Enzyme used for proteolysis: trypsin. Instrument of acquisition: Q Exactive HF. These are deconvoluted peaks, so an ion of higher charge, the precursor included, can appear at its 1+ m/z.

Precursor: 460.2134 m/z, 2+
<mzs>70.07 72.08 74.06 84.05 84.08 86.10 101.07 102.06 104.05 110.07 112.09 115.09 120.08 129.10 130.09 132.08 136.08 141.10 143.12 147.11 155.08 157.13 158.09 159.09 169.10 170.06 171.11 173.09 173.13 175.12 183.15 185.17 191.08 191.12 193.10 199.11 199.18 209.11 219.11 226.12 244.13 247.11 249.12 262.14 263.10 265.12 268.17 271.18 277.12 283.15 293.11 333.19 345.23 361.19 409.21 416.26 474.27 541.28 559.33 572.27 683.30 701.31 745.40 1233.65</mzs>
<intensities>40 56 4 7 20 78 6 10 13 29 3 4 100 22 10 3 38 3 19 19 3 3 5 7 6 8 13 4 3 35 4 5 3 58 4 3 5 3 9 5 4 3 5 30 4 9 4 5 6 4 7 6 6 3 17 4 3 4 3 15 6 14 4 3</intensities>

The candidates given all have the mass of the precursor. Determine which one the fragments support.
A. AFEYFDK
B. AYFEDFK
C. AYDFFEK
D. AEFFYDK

Result: A, AFEYFDK.

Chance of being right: 99%
Identified fragments:
- 84.05: imm E-H2O
- 84.08: imm K-NH3
- 102.06: imm E
- 120.08: imm F
- 129.10: y1-H2O
- 130.09: y1-NH3
- 136.08: imm Y
- 147.11: y1
- 191.12: a2
- 219.11: b2
- 244.13: y2-H2O
- 262.14: y2
- 409.21: y3
- 572.27: y4
- 683.30: y5-H2O
- 701.31: y5